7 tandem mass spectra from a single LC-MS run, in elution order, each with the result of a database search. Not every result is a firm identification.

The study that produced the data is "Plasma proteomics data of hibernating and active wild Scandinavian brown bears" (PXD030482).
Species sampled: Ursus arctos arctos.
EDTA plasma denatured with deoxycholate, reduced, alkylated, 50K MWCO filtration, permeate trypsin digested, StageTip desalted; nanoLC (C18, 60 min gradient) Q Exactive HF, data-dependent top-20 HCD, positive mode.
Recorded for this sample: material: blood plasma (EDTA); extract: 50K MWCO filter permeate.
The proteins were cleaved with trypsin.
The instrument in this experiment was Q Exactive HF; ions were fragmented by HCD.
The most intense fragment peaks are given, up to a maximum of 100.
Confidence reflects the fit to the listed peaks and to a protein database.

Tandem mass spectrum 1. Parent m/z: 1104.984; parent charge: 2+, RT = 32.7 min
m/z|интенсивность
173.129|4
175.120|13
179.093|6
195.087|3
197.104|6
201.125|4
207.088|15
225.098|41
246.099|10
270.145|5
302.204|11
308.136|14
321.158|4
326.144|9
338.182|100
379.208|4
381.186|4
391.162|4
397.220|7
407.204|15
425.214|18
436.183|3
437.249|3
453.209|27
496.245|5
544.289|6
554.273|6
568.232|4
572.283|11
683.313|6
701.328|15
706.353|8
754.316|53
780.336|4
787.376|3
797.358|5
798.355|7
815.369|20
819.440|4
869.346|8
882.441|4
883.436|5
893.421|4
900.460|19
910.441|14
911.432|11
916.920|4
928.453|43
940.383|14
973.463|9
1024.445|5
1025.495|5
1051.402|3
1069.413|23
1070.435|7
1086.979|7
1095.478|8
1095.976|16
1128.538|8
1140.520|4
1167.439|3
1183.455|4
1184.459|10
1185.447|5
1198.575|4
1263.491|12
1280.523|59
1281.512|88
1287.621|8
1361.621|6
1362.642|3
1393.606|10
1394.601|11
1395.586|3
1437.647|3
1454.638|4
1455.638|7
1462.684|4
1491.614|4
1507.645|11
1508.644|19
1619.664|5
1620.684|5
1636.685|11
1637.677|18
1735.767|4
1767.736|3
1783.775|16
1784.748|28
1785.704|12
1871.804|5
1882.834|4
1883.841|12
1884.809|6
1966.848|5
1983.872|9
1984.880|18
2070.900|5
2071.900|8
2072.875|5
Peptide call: HSTVFENLPN(deam)EADWDDYR
Estimated confidence: very likely, 95%
Peak assignments:
173.129	int TV-CO
175.120	y1+
197.104	a2+
201.125	int TV
207.088	b2-H2O+
225.098	b2+
308.136	b3-H2O+
321.158	y2-NH3+
326.144	b3+
338.182	y2+
391.162	int FEN
397.220	a4+
407.204	b4-H2O+
425.214	b4+
436.183	y3-NH3+
453.209	y3+
544.289	a5+
554.273	b5-H2O+
568.232	y4+
572.283	b5+
683.313	b6-H2O+
701.328	b6+
754.316	y5+
787.376	a7+
797.358	b7-H2O+
798.355	b7-NH3+
815.369	b7+
869.346	y6+
900.460	a8+
910.441	b8-H2O+
911.432	b8-NH3+
928.453	b8+
940.383	y7+
1025.495	b9+
1051.402	y8-H2O+
1069.413	y8+
1095.976	parent-H2O++
1140.520	b10+
1167.439	y9-NH3+
1184.459	y9+
1263.491	y10-H2O+
1281.512	y10+
1394.601	y11+
1437.647	b13-H2O+
1455.638	b13+
1491.614	y12-NH3+
1508.644	y12+
1619.664	y13-H2O+
1637.677	y13+
1767.736	y14-NH3+
1784.748	y14+
1871.804	b16+
1966.848	y16-H2O+
1984.880	y16+
2071.900	y17+

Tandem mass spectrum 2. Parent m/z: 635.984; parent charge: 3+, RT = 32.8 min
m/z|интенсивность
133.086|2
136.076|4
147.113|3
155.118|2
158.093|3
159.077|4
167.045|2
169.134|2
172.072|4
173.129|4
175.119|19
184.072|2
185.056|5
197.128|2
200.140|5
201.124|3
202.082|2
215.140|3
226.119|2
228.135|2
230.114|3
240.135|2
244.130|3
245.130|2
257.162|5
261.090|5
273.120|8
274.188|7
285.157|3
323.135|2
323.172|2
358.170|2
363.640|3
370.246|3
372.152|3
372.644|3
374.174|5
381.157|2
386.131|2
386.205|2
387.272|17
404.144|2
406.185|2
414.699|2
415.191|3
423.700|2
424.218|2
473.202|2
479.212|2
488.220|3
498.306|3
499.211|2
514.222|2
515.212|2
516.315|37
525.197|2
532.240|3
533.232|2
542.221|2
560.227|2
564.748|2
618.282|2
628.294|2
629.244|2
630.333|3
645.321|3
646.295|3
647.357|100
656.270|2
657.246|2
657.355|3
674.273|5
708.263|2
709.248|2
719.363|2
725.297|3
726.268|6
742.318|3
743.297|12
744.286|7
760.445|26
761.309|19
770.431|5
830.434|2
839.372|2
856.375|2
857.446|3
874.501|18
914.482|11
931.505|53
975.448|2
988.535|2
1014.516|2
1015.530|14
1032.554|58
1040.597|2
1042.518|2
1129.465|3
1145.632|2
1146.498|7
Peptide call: NN(deam)KDSNSLTGNIMEIVR
Estimated confidence: toss-up, 55%
Also possible: N(deam)NKDSNSLTGNIMEIVR, toss-up, 45%
Too few site-determining ions to place the modification firmly.
Peak assignments for the leading candidate:
158.093	y1-NH3+
159.077	int TG
172.072	int GN
173.129	int SL-CO
175.119	y1+
197.128	int LT-H2O
200.140	int NI-CO
201.124	int SL
202.082	a2+
215.140	int LT
228.135	int NI
244.130	int N(deam)K
257.162	y2-NH3+
261.090	int ME
273.120	int TGN
274.188	y2+
285.157	int GNI
358.170	b3+
370.246	y3-NH3+
372.152	b7-H2O++
372.644	b7-NH3++
374.174	int IME
381.157	b7++
386.205	int LTGN
387.272	y3+
404.144	int DSNS
473.202	b4+
479.212	b9-H2O++
488.220	b9++
498.306	y4-H2O+
516.315	y4+
532.240	a5+
542.221	b5-H2O+
560.227	b5+
564.748	b11-H2O++
630.333	y5-NH3+
647.357	y5+
656.270	b6-H2O+
657.246	b6-NH3+
674.273	b6+
743.297	b7-H2O+
744.286	b7-NH3+
760.445	y6+
761.309	b7+
830.434	y15-NH3++
856.375	b8-H2O+
857.446	y7-NH3+
914.482	y8-NH3+
931.505	y8+
975.448	b9+
1015.530	y9-NH3+
1032.554	y9+
1129.465	b11-NH3+
1145.632	y10+
1146.498	b11+

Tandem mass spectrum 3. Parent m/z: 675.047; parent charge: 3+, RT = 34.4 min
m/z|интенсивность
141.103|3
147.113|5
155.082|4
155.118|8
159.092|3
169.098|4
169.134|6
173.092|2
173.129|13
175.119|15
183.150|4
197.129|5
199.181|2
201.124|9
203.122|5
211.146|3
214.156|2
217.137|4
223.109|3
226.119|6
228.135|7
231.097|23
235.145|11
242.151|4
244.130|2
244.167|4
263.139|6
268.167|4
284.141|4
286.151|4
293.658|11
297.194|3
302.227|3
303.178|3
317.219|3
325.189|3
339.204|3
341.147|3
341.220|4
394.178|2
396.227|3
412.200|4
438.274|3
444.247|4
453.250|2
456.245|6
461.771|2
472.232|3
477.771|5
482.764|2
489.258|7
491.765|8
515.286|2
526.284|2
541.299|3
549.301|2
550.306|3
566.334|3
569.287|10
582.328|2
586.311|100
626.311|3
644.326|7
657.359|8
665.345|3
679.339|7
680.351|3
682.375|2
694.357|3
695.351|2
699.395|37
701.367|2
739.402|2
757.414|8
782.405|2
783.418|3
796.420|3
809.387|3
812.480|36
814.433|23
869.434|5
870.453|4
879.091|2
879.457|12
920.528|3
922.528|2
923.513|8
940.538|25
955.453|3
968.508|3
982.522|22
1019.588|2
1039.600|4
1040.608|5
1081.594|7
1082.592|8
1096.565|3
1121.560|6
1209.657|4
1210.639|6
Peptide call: LSDKAELGPAVQLLPWQR via the M+2 peak
Estimated confidence: near certain, 99%
Peak assignments:
141.103	int PA-CO
155.082	int GP
159.092	imm(W)
169.098	int PA
173.129	a2+
175.119	y1+
183.150	int LP-CO
201.124	b2+
211.146	int LP
214.156	int QL-CO
226.119	int GPA
228.135	int VQ
242.151	int QL
244.130	int DK
268.167	int LGP
284.141	int PW
286.151	y2-NH3+
293.658	y4++
303.178	y2+
325.189	int GPAV
339.204	int LGPA
341.220	int VQL
396.227	int PAVQ
412.200	int PWQ
444.247	b4+
456.245	b9++
472.232	y3-NH3+
482.764	b10-H2O++
489.258	y3+
491.765	b10++
515.286	b5+
541.299	b11++
569.287	y4-NH3+
586.311	y4+
626.311	b6-H2O+
644.326	b6+
682.375	y5-NH3+
699.395	y5+
739.402	b7-H2O+
757.414	b7+
796.420	b8-H2O+
812.480	y6+
814.433	b8+
923.513	y7-NH3+
940.538	y7+
982.522	b10+
1039.600	y8+
1040.608	y8+ isotope
1081.594	b11+
1082.592	b11+ isotope
1209.657	b12+

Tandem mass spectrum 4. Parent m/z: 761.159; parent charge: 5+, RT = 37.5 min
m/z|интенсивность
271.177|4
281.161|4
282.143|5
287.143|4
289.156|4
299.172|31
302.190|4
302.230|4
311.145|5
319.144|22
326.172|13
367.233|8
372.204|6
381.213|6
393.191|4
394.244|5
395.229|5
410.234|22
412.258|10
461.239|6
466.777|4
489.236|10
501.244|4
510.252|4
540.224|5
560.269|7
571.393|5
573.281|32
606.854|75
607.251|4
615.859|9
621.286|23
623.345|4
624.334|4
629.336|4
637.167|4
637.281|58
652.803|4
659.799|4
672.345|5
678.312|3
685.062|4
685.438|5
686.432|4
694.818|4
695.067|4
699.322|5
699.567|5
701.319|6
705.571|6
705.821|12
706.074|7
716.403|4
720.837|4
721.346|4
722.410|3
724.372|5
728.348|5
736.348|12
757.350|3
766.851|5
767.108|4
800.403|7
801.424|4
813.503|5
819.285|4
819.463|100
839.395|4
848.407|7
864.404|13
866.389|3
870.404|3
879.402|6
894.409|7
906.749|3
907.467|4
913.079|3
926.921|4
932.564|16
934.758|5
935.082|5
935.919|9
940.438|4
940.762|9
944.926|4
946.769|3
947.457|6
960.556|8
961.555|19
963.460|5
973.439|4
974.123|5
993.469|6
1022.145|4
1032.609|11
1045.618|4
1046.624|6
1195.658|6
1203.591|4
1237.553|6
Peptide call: GKWEKPFEAEHTSVEDFHVDEHTTVQVPM(ox)MSR via the M+2 peak
Estimated confidence: likely, 75%
Also possible: GKWEKPFEAEHTSVEDFHVDEHTTVQVPMM(ox)SR via the M+2 peak, long shot, 10%; another sequence or form, long shot, 15%
Too few site-determining ions to place the modification firmly.
Peak assignments for the leading candidate:
287.143	y5-CH4SO++
319.144	y5++
372.204	b3+
393.191	y3+
501.244	b4+
540.224	y4+
573.281	y5-CH4SO+
629.336	b5+
637.281	y5+
672.345	y6-CH4SO+
720.837	b12++
736.348	y6+
757.350	parent-NH3^5
800.403	y7-CH4SO+
864.404	y7+
926.921	b16-H2O++
935.919	b16++
963.460	y8+
1022.145	b26+++

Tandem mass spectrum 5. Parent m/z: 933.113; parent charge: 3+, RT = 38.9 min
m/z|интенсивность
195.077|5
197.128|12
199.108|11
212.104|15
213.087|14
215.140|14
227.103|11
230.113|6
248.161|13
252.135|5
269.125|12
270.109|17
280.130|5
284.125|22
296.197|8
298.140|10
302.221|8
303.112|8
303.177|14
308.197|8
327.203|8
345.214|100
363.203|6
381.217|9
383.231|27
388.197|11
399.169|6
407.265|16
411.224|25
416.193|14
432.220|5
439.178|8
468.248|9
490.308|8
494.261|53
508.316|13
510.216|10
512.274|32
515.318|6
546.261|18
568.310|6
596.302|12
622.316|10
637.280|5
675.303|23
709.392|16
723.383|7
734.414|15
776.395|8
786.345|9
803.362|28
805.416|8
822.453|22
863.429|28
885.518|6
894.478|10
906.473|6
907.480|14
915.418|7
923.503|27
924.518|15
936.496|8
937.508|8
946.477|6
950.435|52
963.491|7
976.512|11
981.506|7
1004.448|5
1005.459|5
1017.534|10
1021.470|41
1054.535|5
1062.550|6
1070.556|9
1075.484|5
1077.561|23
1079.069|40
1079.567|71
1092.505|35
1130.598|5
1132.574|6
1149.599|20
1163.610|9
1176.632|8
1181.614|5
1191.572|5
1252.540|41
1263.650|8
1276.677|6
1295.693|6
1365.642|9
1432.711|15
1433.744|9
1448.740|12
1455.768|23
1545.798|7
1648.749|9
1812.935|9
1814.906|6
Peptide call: NPGFPPLVTPEPDALC(cam)AAFQENEQR
Estimated confidence: near certain, 99%
Peak assignments:
195.077	b2-NH3+
212.104	b2+
269.125	b3+
284.125	int PDA
303.112	int C(cam)AA
303.177	y2+
308.197	int PPL
388.197	a4+
399.169	b4-NH3+
407.265	int PPLV
416.193	b4+
432.220	y3+
508.316	int PPLVT
546.261	y4+
675.303	y5+
723.383	b7+
786.345	y6-NH3+
803.362	y6+
805.416	b8-NH3+
822.453	b8+
906.473	b9-NH3+
923.503	b9+
950.435	y7+
1004.448	y8-NH3+
1005.459	y8-NH3+ isotope
1021.470	y8+
1075.484	y9-NH3+
1092.505	y9+
1132.574	b11-NH3+
1149.599	b11+
1191.572	y21++
1252.540	y10+
1365.642	y11+
1432.711	b14+
1545.798	b15+
1648.749	y14+

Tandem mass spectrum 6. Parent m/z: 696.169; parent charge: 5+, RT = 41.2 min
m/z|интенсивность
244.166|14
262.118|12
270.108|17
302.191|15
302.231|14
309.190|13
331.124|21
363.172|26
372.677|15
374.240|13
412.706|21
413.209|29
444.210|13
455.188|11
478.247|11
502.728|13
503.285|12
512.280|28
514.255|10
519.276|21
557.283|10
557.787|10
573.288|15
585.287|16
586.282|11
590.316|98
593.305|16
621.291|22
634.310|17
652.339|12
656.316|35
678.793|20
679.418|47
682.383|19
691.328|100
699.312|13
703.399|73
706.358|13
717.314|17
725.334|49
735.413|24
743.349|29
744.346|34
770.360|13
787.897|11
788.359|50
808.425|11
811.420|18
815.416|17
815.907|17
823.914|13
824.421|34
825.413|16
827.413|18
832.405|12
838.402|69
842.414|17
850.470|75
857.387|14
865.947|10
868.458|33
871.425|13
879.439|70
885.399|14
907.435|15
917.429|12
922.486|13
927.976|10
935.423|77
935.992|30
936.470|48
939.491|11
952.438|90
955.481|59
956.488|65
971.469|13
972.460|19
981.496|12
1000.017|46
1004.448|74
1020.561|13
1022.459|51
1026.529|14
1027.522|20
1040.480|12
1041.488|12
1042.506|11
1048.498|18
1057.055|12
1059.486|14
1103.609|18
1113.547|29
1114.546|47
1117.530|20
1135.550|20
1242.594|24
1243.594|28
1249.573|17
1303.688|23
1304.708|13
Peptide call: AFQQLLHTLNHPDNQLQLTAGNGLFISENIK via the M+2 peak
Estimated confidence: likely, 70%
Also possible: AFQQLLHTLNHPDNQLQLTAGN(deam)GLFISENIK via the M+1 peak, long shot, 20%
The extra dalton could be deamidation or an isotope peak.
Peak assignments for the leading candidate:
331.124	int SEN
374.240	y3+
444.210	int ISEN
455.188	int PDNQ
503.285	y4+
573.288	y5-NH3+
590.316	y5+
652.339	b11++
703.399	y6+
808.425	y22+++
815.416	b14++
850.470	y7+
879.439	b15++
922.486	b8-NH3+
935.992	b16++
939.491	b8+
1000.017	b17++
1020.561	y9+
1303.688	b11+

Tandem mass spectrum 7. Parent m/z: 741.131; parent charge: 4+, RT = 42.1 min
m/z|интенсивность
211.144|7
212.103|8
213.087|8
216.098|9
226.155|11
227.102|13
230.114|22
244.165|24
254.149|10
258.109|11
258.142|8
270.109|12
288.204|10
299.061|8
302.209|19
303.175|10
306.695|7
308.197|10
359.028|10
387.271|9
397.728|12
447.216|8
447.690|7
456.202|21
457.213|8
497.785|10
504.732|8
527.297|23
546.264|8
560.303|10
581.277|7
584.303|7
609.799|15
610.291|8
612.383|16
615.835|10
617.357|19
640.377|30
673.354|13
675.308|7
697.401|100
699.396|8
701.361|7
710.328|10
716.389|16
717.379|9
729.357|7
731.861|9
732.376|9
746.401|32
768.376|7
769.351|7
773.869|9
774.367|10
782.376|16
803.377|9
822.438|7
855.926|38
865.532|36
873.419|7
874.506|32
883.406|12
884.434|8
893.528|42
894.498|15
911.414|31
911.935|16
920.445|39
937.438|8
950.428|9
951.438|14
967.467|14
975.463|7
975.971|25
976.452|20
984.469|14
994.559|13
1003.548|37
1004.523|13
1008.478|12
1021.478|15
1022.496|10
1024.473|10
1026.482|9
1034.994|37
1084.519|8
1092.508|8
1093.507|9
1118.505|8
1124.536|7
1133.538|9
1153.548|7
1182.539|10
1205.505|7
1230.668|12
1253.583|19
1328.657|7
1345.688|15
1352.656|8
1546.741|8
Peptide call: LREQIGPVTQEFW(diox)DNLEKETEVLR
Estimated confidence: very likely, 90%
Peak assignments:
212.103	int TQ-H2O
230.114	int TQ
254.149	int GPV
258.109	int EQ
288.204	y2+
387.271	y3+
397.728	b7++
497.785	b9++
527.297	b4+
612.383	a5+
615.835	y10++
617.357	y5+
640.377	b5+
673.354	y11++
697.401	b6+
746.401	y6+
773.869	y12-NH3++
774.367	y12-NH3++ isotope
782.376	y12++
855.926	y13++
874.506	y7+
893.528	b8+
911.935	y14-NH3++
920.445	y14++
975.463	y15-H2O++
975.971	y15-NH3++
984.469	y15++
994.559	b9+
1003.548	y8+
1026.482	y16-NH3++
1034.994	y16++
1084.519	y17++
1124.536	y18-NH3++
1230.668	y10+
1328.657	y11-NH3+
1345.688	y11+
1546.741	y12-NH3+